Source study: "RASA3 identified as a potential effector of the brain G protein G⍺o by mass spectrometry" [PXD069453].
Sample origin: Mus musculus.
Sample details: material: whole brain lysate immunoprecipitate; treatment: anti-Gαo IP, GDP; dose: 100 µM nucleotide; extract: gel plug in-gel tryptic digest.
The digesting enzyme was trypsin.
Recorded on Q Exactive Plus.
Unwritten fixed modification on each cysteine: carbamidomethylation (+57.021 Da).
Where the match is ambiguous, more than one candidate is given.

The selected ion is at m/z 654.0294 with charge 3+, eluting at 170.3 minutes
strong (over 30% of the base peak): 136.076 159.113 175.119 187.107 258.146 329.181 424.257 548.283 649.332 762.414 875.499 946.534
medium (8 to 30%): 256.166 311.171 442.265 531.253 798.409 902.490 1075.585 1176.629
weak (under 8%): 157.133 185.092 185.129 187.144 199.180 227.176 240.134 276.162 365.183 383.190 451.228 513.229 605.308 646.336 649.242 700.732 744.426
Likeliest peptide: SVAALLAGTTEAILTPFER - 99%
Modifications: none
Elemental formula: C88H146N22O28
Monoisotopic mass: 1959.0677 Da
Error: -0.7 ppm
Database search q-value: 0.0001
Observed mass: 1959.066 Da
Residues whose order the peaks leave open: S1-V2, L6-T9, F17-E18
Assigned peaks:
157.133 int. AL-CO
159.113 a2
175.119 y1
185.129 int. AL
187.107 b2
199.180 int. LL-CO
227.176 int. LL
240.134 b3-H2O
256.166 int. AAL
258.146 b3
311.171 b4-H2O
329.181 b4
424.257 b5-H2O
442.265 b5
451.228 y3
531.253 y4-NH3
548.283 y4
649.332 y5
762.414 y6
875.499 y7
946.534 y8
1075.585 y9
1176.629 y10